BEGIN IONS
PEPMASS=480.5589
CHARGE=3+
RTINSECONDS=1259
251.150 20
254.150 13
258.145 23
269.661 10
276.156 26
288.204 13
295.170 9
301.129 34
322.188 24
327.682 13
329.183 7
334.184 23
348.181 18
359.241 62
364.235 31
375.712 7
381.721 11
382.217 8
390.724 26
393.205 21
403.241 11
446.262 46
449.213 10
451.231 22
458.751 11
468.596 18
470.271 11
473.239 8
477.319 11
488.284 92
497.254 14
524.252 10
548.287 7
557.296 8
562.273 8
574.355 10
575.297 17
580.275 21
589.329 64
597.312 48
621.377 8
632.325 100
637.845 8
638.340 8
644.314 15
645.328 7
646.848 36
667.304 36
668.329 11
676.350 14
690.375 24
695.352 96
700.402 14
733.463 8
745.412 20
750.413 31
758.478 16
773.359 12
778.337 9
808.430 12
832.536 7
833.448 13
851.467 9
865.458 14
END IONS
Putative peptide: YHPVFESEEFR (confidence 90%)
Formula: C67H90N16O20; Precursor error: +2.2 ppm; Matched intensity: 14%; Bond coverage: 7 of 10; Source protein: Iron ABC transporter (MXAN_6081, Q1CZF7); Measured neutral mass: 1438.655 Da; Order not fixed by the main ion series: Y1-H2, P3-V4, F10-R11
Marked peaks: b(2) at 301.129; y(2) at 322.188; y(3) at 451.231; b(4) at 497.254; y(4) at 580.275; b(5) at 644.314; y(5) at 667.304; b(6) at 773.359; y(6)-H2O at 778.337

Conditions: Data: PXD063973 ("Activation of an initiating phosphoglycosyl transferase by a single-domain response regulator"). Origin (species): Myxococcus xanthus DK 1622. Digestion: trypsin. Spectra from Orbitrap Exploris 480, fragmentation method HCD.